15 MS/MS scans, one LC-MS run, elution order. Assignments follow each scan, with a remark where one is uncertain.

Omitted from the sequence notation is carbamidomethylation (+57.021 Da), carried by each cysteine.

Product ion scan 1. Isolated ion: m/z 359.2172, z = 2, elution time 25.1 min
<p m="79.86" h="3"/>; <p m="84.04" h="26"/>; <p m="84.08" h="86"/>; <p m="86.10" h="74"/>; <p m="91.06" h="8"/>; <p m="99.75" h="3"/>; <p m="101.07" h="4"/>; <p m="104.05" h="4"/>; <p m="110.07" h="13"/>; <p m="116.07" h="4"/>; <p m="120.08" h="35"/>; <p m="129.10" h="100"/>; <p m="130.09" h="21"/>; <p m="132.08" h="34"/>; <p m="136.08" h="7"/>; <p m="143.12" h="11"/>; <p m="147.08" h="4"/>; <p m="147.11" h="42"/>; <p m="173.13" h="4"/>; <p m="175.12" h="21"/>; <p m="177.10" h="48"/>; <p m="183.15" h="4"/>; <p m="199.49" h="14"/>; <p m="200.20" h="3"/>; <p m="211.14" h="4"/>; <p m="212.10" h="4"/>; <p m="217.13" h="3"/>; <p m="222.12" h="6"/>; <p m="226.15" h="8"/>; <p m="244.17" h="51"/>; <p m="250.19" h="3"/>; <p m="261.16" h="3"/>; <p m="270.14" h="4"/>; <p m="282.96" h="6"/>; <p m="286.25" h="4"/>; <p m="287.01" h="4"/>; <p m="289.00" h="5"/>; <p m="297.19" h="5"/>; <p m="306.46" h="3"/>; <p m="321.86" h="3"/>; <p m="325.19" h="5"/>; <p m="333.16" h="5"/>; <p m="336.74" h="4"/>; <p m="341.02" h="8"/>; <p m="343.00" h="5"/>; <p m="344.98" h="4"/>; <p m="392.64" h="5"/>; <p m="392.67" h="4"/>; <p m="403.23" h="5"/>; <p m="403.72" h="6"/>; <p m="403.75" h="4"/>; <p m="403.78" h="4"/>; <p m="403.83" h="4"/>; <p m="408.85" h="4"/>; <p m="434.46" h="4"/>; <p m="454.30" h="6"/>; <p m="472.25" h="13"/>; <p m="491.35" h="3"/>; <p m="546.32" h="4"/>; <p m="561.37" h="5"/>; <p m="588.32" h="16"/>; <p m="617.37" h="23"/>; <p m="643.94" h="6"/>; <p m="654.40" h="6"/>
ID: no peptide assigned

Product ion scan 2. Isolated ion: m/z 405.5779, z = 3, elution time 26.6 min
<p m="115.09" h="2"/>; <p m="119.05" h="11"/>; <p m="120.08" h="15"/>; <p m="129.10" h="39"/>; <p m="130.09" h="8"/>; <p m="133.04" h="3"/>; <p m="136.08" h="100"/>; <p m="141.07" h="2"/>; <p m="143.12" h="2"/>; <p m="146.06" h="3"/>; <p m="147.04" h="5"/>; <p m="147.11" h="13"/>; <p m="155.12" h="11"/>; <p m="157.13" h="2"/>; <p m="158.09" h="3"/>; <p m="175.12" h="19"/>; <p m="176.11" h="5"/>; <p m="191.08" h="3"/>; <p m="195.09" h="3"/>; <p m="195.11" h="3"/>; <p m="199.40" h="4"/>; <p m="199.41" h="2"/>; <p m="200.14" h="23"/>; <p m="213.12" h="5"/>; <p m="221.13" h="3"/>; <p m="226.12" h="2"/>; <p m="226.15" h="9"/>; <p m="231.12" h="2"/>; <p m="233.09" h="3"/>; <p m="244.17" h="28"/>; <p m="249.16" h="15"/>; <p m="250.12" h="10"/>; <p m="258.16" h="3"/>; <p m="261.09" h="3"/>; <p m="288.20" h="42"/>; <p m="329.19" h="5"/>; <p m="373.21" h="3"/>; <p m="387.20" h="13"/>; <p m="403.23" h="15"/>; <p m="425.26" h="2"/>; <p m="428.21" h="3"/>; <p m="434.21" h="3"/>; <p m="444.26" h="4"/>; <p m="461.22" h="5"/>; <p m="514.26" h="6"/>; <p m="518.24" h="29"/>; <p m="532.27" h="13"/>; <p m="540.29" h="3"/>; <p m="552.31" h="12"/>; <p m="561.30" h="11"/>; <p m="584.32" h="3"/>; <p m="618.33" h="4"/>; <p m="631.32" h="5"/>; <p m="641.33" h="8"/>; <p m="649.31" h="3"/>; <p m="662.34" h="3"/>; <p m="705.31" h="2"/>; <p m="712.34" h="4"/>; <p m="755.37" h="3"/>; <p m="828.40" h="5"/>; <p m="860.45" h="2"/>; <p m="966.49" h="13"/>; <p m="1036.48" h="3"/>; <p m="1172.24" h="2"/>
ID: KILELNSNRK, 30%; something unlisted, 70%
Fragment ions: 129.10 (y1-H2O), 147.11 (y1), 130.09 (y1-NH3), 618.33 (y5), 860.45 (y7)

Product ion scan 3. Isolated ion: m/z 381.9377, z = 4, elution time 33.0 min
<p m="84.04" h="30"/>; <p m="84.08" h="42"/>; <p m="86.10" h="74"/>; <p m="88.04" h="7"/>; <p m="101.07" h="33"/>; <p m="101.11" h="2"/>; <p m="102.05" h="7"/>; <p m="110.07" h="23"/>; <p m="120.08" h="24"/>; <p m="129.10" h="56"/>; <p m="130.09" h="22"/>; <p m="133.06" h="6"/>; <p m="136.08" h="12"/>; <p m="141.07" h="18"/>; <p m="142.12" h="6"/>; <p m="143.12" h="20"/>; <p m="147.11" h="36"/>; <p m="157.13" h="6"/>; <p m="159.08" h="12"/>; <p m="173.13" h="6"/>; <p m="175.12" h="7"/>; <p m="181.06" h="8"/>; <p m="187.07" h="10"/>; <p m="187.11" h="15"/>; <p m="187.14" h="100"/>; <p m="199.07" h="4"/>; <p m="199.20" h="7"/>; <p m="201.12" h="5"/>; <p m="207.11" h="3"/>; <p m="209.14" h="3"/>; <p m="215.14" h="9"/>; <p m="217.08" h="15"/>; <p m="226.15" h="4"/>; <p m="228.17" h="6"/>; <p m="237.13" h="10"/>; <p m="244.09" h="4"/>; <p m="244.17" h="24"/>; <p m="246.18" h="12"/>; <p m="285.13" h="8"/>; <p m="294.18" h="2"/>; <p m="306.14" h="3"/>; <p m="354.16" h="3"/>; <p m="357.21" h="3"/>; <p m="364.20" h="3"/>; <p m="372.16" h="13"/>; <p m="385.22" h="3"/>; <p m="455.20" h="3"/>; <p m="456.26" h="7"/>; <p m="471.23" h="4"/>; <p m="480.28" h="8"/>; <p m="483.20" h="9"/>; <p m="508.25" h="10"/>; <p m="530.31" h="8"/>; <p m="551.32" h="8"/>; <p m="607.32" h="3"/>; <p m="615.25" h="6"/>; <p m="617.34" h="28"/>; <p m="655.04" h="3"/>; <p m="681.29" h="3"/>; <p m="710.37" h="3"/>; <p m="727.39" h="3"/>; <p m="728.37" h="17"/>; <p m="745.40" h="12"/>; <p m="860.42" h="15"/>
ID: none found

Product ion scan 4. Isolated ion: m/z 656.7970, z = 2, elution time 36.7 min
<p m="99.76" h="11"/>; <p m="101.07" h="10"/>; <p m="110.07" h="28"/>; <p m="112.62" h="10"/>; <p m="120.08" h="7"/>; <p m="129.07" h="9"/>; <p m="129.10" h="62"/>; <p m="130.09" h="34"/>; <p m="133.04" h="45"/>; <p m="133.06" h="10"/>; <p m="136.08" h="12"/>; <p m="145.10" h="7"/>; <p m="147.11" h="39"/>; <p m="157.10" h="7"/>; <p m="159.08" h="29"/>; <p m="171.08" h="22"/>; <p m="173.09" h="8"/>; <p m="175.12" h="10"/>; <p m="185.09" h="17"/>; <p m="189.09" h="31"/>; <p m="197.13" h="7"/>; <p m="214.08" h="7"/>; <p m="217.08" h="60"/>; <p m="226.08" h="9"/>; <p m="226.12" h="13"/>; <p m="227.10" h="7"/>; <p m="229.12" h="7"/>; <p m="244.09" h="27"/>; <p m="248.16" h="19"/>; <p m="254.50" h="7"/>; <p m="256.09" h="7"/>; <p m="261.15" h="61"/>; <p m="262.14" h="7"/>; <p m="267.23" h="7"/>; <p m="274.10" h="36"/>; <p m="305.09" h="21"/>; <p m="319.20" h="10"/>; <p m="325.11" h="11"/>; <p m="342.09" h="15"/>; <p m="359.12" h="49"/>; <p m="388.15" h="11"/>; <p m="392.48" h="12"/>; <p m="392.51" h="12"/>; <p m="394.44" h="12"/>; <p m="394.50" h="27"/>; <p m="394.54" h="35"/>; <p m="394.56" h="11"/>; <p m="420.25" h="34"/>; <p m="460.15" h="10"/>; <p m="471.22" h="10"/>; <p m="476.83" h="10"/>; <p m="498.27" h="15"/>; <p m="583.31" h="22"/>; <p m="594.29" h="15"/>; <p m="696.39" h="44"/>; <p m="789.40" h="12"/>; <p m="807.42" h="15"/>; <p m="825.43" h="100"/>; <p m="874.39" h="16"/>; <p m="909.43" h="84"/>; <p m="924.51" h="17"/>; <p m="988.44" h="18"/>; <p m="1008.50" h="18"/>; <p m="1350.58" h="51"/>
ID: SGCVTDVSSCLK, 80%; something unlisted, 20%
Fragment ions: 909.43 (y8), 129.10 (y1-H2O), 133.04 (imm C(cam)), 147.11 (y1), 130.09 (y1-NH3), 305.09 (b3), 1008.50 (y9), 594.29 (y5)
Another precursor seems to contribute: TDGNVELYTATK, 2+, precursor 656.32. Ions: 217.08 (b2), 248.16 (y2), 274.10 (b3), 319.20 (y3), 388.15 (b4), 420.25 (y4), 583.31 (y5), 696.39 (y6), 825.43 (y7), 924.51 (y8)

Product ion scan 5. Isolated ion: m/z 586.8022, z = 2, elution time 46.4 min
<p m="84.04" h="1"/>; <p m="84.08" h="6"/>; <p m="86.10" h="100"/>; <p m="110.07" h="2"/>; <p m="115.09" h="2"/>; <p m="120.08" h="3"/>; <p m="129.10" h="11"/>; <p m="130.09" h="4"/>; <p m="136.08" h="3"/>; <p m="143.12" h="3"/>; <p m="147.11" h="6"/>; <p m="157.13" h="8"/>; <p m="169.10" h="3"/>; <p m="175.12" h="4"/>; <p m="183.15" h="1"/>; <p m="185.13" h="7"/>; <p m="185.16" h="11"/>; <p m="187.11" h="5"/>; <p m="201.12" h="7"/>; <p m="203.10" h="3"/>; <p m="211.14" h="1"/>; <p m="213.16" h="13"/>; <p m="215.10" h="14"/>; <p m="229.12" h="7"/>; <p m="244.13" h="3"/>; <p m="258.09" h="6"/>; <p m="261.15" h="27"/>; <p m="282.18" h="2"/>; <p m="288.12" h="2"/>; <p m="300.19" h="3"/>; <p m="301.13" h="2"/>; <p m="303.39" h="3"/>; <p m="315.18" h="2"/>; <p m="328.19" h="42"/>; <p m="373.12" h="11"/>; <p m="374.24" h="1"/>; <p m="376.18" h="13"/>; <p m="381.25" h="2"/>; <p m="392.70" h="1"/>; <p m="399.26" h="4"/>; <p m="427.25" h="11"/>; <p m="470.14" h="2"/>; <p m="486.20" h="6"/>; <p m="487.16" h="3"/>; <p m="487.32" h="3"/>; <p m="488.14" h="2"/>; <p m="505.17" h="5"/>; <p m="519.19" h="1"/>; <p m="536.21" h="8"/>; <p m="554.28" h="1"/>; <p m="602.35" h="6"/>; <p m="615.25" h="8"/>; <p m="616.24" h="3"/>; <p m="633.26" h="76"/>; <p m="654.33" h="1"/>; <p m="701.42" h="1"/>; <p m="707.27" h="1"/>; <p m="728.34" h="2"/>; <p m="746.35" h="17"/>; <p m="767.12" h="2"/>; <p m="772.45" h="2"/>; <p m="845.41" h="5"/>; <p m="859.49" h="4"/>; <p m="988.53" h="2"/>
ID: not identified

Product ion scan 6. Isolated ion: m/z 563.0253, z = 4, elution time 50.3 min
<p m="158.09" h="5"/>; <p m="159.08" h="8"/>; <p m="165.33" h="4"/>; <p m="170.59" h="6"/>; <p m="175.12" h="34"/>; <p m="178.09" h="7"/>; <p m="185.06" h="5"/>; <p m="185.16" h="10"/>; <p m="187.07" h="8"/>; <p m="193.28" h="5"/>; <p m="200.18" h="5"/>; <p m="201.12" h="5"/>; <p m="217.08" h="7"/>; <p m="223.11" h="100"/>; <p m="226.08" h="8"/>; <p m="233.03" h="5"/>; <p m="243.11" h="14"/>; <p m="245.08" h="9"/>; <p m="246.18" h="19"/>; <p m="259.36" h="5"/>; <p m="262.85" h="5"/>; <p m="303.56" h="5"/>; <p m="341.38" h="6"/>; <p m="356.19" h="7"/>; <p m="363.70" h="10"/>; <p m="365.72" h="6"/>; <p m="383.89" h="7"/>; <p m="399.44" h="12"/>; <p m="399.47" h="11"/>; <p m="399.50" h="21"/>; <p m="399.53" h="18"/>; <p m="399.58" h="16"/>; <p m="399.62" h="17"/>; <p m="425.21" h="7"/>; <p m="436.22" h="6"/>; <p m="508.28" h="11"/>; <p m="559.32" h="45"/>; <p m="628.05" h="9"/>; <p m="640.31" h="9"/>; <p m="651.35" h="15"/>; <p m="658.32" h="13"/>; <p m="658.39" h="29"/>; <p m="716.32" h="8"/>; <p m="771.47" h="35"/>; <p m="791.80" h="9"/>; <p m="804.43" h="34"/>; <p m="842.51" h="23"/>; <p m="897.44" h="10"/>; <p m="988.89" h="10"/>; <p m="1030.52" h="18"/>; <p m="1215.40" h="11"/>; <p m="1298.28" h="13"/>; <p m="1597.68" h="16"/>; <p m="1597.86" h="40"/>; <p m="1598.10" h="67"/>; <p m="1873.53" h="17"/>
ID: SYDEGSGEKPYGHALVVGIDR, 90%
Modifications: none
Bonds covered: 5 of 20
Protein: Large ribosomal subunit protein eL27 (G4VF81)
Residues whose order the peaks leave open: S1-H13, V17-D20
Fragment ions: 223.11 (a2), 559.32 (y5), 771.47 (y7), 175.12 (y1), 658.39 (y6), 842.51 (y8), 158.09 (y1-NH3)

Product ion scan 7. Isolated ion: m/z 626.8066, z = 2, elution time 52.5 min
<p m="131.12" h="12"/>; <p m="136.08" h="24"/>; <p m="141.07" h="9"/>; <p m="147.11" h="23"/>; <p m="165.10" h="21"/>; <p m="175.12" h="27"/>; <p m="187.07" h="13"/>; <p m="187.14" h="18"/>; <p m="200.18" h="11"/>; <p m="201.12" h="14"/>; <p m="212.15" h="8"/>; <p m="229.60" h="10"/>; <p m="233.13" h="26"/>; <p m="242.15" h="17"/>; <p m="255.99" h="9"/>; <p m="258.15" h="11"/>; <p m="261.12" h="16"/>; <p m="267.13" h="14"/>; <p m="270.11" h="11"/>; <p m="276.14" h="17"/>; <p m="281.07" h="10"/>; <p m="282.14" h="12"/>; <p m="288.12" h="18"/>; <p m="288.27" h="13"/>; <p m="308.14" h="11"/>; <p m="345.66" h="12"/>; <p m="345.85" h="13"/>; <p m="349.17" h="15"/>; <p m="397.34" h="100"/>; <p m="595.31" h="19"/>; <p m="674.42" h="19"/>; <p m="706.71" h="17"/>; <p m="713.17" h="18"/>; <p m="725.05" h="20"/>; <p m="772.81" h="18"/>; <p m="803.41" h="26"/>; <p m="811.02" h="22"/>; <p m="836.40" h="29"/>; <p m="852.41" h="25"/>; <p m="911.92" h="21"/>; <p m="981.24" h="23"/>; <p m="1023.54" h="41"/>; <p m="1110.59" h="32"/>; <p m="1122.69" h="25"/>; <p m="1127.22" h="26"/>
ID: ADTLQEVFSDK, 85%; something unlisted, 15%
Modifications: none
Bonds covered: 6 of 10
Protein: Curli production assembly/transport component CsgE (A0A3Q0KIQ6)
Residues whose order the peaks leave open: A1-D2, Q5-E6, V7-F8, S9-D10
Fragment ions: 852.41 (y7), 147.11 (y1), 595.31 (y5), 288.12 (b3), 349.17 (y3), 187.07 (b2), 270.11 (b3-H2O)

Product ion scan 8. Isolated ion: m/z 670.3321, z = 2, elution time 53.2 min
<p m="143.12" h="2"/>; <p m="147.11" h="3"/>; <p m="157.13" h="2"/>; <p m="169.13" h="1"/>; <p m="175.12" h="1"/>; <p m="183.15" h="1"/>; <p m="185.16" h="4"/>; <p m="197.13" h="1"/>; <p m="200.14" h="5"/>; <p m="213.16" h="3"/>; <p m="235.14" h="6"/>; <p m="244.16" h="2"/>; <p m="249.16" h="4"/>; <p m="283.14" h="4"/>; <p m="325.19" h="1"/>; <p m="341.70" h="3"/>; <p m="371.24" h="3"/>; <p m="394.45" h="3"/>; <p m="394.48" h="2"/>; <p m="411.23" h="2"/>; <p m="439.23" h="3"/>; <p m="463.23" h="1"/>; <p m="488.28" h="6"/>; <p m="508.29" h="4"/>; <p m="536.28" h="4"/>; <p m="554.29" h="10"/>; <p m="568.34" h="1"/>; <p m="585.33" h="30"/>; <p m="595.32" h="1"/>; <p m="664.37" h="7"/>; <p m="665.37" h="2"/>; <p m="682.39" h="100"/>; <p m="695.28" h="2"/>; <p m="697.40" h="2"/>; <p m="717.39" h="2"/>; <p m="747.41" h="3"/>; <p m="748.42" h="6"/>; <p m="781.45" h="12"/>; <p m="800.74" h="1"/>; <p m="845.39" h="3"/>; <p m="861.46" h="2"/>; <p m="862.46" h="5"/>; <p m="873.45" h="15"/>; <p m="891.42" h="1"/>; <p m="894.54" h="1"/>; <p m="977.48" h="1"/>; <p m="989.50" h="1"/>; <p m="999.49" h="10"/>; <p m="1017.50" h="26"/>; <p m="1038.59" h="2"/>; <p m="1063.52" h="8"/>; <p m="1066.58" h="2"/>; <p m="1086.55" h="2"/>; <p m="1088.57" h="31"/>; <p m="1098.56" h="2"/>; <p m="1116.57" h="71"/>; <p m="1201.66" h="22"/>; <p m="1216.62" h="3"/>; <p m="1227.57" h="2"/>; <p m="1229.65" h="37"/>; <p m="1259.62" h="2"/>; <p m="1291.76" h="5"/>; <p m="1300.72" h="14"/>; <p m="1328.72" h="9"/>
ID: IYSDNPTNLFR, 35%; something unlisted, 65%
Fragment ions: 1063.52 (y9), 249.16 (a2), 747.41 (y6), 861.46 (y7), 175.12 (y1)
Another precursor seems to contribute: VYELRPDGSVIVPPGGNLK, 3+, precursor 670.70. Ions: 147.11 (y1), 488.28 (y5), 585.33 (y6), 682.39 (y7), 781.45 (y8), 873.45 (b7), 894.54 (y9), 1017.50 (b9), 1116.57 (b10), 1229.65 (b11), 1328.72 (b12)

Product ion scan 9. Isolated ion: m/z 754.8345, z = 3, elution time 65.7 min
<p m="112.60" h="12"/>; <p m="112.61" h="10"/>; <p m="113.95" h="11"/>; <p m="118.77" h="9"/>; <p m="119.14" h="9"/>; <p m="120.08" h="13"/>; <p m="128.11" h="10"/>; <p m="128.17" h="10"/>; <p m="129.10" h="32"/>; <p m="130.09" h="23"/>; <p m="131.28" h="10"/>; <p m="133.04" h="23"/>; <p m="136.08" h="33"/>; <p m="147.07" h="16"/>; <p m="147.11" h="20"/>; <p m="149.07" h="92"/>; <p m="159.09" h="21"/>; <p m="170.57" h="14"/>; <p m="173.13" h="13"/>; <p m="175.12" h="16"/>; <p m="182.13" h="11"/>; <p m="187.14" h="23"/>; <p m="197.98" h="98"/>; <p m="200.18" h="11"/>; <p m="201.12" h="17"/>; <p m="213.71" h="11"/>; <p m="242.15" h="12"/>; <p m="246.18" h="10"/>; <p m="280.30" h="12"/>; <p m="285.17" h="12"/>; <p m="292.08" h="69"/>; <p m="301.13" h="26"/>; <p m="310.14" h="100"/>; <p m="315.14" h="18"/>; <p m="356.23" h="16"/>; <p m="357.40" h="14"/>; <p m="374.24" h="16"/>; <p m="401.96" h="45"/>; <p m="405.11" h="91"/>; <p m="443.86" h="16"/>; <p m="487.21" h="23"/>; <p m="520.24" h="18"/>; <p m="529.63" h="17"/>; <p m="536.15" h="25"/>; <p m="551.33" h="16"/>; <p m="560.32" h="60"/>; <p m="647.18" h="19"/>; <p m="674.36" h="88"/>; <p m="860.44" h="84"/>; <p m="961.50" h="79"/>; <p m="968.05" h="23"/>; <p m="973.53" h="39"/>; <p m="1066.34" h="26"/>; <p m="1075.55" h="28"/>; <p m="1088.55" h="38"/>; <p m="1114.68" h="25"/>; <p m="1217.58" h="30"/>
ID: unassigned
Part of the spectrum fits: MCEDLWNWQVK, 2+, precursor 754.84. Ions: 147.11 (y1), 246.18 (y2), 292.08 (b2), 374.24 (y3), 536.15 (b4), 560.32 (y4), 674.36 (y5), 860.44 (y6), 973.53 (y7), 1088.55 (y8)

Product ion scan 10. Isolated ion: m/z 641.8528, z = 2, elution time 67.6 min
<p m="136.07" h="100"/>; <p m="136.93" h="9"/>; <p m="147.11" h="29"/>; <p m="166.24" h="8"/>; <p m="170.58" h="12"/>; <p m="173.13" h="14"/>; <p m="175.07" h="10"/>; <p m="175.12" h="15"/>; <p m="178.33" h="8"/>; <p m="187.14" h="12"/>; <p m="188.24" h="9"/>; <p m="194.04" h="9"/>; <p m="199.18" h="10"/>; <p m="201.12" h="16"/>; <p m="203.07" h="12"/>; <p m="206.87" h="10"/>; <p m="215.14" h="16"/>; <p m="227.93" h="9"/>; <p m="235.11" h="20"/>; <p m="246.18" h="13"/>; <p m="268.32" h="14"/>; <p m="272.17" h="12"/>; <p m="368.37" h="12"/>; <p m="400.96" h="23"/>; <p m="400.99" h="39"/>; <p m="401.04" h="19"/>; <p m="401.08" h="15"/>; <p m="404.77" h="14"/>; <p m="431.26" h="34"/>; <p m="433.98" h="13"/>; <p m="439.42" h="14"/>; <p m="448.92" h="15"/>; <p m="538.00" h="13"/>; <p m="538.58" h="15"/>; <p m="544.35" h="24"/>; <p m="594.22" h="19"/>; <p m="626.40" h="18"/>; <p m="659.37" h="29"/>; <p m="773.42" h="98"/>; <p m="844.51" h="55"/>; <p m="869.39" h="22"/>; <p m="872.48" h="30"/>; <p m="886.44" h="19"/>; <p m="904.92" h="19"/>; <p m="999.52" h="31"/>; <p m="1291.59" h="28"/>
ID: no reliable match
Part of the spectrum fits: SDGGNYELTLVNDLGQVK, 3+, precursor 641.32. Ions: 147.11 (y1), 203.07 (b2), 246.18 (y2), 431.26 (y4), 544.35 (y5), 594.22 (b6), 659.37 (y6), 773.42 (y7), 872.48 (y8)

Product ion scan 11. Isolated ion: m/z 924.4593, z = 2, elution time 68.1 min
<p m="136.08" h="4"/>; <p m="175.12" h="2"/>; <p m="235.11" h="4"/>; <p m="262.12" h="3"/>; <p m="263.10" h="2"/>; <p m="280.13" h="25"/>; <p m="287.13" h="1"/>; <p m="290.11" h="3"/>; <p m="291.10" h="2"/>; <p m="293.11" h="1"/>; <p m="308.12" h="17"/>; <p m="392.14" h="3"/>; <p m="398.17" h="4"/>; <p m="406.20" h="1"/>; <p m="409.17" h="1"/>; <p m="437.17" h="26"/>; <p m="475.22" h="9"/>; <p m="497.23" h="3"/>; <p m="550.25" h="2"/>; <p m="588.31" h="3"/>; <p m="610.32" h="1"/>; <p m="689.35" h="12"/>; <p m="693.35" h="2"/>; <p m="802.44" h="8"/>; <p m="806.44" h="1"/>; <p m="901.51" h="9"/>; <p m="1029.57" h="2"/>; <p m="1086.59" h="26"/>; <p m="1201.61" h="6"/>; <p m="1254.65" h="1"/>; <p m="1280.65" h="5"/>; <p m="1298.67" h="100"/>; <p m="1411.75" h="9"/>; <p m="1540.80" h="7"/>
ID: not identified

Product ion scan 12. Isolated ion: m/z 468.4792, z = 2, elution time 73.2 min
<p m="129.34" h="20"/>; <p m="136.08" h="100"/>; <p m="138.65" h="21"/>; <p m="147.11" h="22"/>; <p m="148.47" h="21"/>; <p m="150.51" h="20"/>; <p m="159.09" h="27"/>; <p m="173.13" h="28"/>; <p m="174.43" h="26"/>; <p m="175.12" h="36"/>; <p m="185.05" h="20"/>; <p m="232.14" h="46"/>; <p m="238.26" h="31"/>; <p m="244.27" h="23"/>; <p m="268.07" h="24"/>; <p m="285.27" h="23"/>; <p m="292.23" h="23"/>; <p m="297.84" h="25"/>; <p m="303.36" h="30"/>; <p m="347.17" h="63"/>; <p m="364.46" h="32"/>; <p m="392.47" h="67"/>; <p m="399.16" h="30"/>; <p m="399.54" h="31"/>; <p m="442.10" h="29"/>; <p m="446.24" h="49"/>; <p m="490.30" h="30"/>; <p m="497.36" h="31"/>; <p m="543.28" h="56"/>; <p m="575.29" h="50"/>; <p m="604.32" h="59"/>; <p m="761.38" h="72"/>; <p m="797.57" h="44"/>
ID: no peptide assigned

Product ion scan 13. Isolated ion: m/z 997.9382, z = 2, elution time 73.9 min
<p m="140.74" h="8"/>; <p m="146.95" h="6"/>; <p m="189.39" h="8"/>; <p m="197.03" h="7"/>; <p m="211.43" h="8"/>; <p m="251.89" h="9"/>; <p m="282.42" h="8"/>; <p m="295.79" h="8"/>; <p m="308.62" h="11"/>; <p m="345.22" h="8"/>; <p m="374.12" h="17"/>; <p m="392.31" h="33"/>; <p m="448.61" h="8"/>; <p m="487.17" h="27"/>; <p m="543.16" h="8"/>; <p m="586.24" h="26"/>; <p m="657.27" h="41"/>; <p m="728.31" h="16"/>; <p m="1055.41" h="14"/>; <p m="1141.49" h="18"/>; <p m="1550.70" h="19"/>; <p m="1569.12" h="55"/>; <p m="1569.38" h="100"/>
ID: no peptide assigned

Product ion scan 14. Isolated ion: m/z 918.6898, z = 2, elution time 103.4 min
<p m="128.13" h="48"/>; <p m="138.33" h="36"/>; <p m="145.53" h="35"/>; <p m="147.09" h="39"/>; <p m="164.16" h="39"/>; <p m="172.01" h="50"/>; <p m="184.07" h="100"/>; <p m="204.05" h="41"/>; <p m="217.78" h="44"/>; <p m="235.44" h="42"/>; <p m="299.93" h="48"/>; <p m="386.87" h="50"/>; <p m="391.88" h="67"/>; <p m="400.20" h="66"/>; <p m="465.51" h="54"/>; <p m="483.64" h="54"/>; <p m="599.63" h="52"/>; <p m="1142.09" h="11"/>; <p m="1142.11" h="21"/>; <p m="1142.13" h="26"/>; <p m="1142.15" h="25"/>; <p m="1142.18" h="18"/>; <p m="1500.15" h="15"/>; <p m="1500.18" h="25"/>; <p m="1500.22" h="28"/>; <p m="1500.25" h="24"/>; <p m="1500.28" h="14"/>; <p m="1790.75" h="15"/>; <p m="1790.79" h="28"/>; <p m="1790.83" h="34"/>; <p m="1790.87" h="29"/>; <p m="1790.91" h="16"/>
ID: none found

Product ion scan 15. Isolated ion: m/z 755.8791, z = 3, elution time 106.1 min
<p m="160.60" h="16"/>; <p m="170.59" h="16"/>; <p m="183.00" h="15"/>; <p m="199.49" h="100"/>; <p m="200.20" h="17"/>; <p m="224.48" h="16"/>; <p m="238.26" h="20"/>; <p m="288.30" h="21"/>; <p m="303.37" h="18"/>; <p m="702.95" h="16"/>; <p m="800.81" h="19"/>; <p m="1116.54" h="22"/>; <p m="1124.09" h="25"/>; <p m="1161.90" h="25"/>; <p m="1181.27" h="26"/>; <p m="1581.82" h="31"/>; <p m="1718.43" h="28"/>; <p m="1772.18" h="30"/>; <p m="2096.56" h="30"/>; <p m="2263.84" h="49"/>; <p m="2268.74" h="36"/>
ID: not identified

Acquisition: Species sampled: Schistosoma mansoni. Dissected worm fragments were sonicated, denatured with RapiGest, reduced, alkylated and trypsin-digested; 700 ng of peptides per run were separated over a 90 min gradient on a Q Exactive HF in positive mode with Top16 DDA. Experimental condition: material: esophageal fragment of adult worm; time: adult, 45 days after mouse infection. Enzyme used for proteolysis: trypsin. Instrument = Q Exactive HF.